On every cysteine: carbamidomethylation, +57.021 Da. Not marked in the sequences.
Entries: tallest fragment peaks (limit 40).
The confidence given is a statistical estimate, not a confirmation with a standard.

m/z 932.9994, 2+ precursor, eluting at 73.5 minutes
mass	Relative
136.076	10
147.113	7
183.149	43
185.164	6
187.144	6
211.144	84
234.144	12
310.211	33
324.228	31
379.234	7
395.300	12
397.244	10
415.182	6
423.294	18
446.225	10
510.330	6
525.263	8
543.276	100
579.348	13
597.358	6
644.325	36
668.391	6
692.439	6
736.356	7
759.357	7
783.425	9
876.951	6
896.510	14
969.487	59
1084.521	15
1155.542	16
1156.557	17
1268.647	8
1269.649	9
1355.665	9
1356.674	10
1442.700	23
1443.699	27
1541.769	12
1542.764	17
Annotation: y1 (147.11); y2 (234.14); y4 (446.23); y5 (543.28); y6 (644.33); y7 (759.36); y9 (969.49); y10 (1084.52); y11 (1155.54); y12 (1268.65); y13 (1355.67); y14 (1442.70); y15 (1541.77); b2 (211.14); b3 (324.23); b4 (423.29); b5 (510.33); b6 (597.36); b9 (896.51); y5-H2O (525.26); b6-H2O (579.35); b7-H2O (692.44); a2 (183.15); a4 (395.30); internal PIV (310.21); internal PIVS (397.24); y12 isotope (1269.65); y13 isotope (1356.67); y14 isotope (1443.70); y15 isotope (1542.76)
Proposed sequence: IPIVSSLADPLDTPPDSK (almost certain)
PTMs: none
Theoretical neutral mass: 1863.9830 Da
Neutral mass: 1863.984 Da
Order not shown by the fragments: I1-P2, P10-L11, P15-D16

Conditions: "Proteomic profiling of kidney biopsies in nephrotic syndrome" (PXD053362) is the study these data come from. Organism(s): Homo sapiens. FFPE biopsy sections laser-microdissected (glomeruli, tubulointerstitium); SDS lysis with ultrasonication, S-Trap trypsin digestion, Oligo R3 desalting; nanoLC on CSH C18 column with UltiMate 3000 coupled to Orbitrap Exploris 480, label-free DDA, MaxQuant. The sample: material: laser-microdissected kidney biopsy tissue (FFPE); clinical group: idiopathic nephrotic syndrome. Protein cleavage by trypsin. Acquisition: HCD on Orbitrap Exploris 480.